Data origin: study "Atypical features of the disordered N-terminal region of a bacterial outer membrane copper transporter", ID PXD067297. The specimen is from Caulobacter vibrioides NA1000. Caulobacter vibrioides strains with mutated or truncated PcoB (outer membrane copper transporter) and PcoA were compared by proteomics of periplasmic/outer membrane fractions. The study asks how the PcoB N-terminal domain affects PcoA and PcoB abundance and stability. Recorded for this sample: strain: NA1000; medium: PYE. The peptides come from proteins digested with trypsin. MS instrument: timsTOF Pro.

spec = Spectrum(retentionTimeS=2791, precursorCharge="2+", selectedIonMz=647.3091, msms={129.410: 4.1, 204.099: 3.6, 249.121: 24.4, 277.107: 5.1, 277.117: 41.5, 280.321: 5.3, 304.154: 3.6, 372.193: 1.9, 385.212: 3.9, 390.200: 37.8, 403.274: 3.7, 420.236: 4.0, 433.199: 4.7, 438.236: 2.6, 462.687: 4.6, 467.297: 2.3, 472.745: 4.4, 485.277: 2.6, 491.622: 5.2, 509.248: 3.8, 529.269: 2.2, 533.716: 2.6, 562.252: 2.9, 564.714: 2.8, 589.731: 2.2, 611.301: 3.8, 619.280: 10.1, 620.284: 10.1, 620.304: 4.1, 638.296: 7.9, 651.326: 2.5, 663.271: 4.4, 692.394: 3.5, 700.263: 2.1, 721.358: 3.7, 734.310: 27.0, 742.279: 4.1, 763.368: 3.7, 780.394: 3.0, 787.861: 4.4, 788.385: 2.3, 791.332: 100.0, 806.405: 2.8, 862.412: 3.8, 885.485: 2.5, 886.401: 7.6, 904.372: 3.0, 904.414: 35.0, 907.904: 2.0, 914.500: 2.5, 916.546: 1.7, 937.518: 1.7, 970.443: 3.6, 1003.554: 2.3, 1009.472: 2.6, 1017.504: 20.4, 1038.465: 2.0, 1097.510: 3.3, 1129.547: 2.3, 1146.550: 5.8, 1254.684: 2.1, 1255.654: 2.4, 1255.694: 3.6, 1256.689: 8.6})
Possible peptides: {"FELLGDWEER": "99%"}
Modified residues: none
Molecular formula: C59H84N14O19
Theoretical neutral mass: 1292.6037 Da
Mass error: -0.1 ppm
Intensity explained: 66%
Backbone bonds with an ion: 7 of 9
Protein: Cysteine desulfurase subunit SufE (sufE, A0A0H3C7C1)
Position in protein: 16-25
Order not shown by the fragments: E8-R10
Identified fragments:
y3 433.199
y4 619.280
y5 734.310
y6 791.332
y7 904.414
y8 1017.504
y8++ 509.248
y9 1146.550
b2 277.117
b3 390.200
y7-H2O 886.401
b3-H2O 372.193
b4-H2O 485.277
a2 249.121
precursor-H2O++ 638.296